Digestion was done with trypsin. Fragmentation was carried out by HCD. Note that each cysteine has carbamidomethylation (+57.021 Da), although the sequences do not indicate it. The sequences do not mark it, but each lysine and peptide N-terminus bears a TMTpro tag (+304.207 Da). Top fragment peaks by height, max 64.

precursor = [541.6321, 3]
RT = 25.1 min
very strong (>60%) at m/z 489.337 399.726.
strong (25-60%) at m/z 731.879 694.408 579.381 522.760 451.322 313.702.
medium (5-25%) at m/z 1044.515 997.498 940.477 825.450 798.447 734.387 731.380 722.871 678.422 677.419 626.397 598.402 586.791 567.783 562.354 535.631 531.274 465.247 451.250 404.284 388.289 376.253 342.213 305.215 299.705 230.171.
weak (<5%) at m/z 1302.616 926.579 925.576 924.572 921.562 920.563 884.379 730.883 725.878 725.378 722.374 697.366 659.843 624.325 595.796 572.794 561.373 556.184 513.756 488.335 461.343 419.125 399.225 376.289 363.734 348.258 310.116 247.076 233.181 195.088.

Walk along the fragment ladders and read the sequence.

Precursor record: m/z 541.6321 | charge 3+ | neutral mass 1621.874 Da.

Reading the y ions from the C-terminus, with water plus a proton (19.018) as the start:
y1 451.322: +432.304 = K(+304.21)
y2 579.381: +128.059 = Q
y3 694.408: +115.027 = D
y4 825.450: +131.042 = M
y5 940.477: +115.027 = D
y6 997.498: +57.021 = G
Last y ion to whole peptide (MH+): 625.38 = an open gap

b ladder from the N-terminus, baseline proton = 1.007:
b1 376.253: +375.246 = A with the terminal +304.21
b2 489.337: +113.084 = L/I
b3 626.397: +137.060 = H
b5 798.447: +172.050 = a gap that fits D + G (order open)
b7 1044.515: +246.068 = a gap that fits D + M (order open)
Gap between the last b ion and the whole peptide (MH+, less water): 560.36 = a gap that fits K(+304.21) + Q (order open)

The peptide comes out as ALHGDMDQK, calculated mass 1621.874 Da. The masses do not tell L from I, so that choice is not read from the ladders.

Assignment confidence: 0.99
Identified fragments: int(HG) 195.088 | int(DM) 247.076 | intact tag 305.215 | int(HGD) 310.116 | b3^2 313.702 | b4^2 342.213 | a1 348.258 | b1 376.253 | b5^2 399.726 | int(GDMD) 419.125 | y1 451.322 | a2 461.343 | b6^2 465.247 | b2 489.337 | b7-18^2 513.756 | b7^2 522.760 | precursor-18^3 535.631 | y2-18 561.373 | y2-17 562.354 | y7^2 567.783 | y2 579.381 | b8^2 586.791 | a3 598.402 | y8^2 624.325 | b3 626.397 | y3 694.408 | b5 798.447 | y4 825.450 | y5 940.477 | y6 997.498 | b7 1044.515